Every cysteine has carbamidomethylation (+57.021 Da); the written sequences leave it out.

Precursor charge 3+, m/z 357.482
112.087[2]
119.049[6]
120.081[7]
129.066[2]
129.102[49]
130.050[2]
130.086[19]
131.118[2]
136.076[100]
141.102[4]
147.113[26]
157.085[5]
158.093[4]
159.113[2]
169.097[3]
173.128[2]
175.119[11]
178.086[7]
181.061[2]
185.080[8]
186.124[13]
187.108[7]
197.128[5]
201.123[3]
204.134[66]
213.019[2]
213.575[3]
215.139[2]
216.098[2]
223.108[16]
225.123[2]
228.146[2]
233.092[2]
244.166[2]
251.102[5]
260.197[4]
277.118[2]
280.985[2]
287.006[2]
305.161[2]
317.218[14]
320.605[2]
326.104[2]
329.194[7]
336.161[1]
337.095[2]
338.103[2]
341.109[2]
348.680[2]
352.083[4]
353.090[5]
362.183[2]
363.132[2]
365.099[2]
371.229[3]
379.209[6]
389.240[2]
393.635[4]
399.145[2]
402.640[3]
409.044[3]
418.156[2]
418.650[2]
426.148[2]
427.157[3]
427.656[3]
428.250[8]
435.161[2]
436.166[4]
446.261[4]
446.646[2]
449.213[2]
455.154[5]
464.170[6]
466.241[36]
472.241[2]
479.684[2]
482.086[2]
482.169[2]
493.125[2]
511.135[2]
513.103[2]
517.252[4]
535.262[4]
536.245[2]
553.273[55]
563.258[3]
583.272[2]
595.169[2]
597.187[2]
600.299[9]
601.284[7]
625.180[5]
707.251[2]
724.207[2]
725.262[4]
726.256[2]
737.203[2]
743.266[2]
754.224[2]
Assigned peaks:
129.10	y(1)-H2O
130.09	y(1)-NH3
147.11	y(1)
159.11	y(3)²⁺
173.13	a(2)
186.12	y(2)-H2O
187.11	y(2)-NH3
201.12	b(2)
204.13	y(2)
317.22	y(3)
428.25	y(4)-H2O
446.26	y(4)
493.13	b(4)-H2O
511.14	b(4)
597.19	a(5)
625.18	b(5)
754.22	b(6)
Shortlist:
1) ISQENEIGK with an iron(III) ion in place of three protons (+52.911 Da); the site is not settled, probability 90%
Protein: Nibrin (NBN, O60934)
Protein positions: 614-622
Organism: Homo sapiens
Observed mass: 1069.424 Da

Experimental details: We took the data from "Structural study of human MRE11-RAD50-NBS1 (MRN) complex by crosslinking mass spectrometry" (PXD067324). Sample species: Homo sapiens. Recorded for this sample: material: purified recombinant MRN complex with ATM and DNA; strain: Expi293F (expression host); treatment: BS3 crosslinking with 80 bp dsDNA, ATP and ATM; extract: in-gel trypsin digest. For digestion, trypsin was used. Tandem mass spectra were obtained on Orbitrap Exploris 480. Fragment peaks have been charge-reduced to 1+ wherever their charge could be determined.